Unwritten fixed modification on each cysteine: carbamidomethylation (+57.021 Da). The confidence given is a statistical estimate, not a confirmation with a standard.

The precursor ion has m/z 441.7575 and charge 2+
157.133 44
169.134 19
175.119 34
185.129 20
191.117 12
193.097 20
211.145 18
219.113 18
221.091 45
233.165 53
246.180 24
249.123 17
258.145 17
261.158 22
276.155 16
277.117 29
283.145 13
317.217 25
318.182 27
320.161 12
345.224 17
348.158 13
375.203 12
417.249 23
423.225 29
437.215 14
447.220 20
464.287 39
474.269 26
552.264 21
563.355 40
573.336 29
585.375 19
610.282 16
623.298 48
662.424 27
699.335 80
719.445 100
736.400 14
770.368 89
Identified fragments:
y2	246.18
y3	317.22
y4	464.29
y5	563.36
y6	662.42
y7	719.45
b2	221.09
b3	320.16
b7	736.40
a2	193.10
VFA internal	318.18
VVFA internal	417.25
Candidates:
#1 YGVVFAVK (99%)
Precursor error: -0.7 ppm; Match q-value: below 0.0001; Protein: Peptidase M48 domain-containing protein (aq_972, O67101); Location: 192-199; Protein's organism: Aquifex aeolicus; Neutral mass: 881.500 Da; Residues the ladder does not order: none

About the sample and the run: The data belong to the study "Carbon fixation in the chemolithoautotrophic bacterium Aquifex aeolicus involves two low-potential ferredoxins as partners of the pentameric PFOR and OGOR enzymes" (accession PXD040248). Species sampled: Aquifex aeolicus. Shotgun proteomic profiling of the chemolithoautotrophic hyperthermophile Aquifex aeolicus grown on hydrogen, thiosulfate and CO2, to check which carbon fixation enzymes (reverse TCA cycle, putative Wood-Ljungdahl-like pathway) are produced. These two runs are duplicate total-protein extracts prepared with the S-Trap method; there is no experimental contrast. Recorded for this sample: strain: VF5; material: cells; medium: SME mineral medium with thiosulfate under H2/CO2; time: late exponential phase; extract: total protein extract (5% SDS), S-Trap digestion. The proteins had been digested by trypsin. Fragmentation was carried out by HCD, with Q Exactive as the instrument.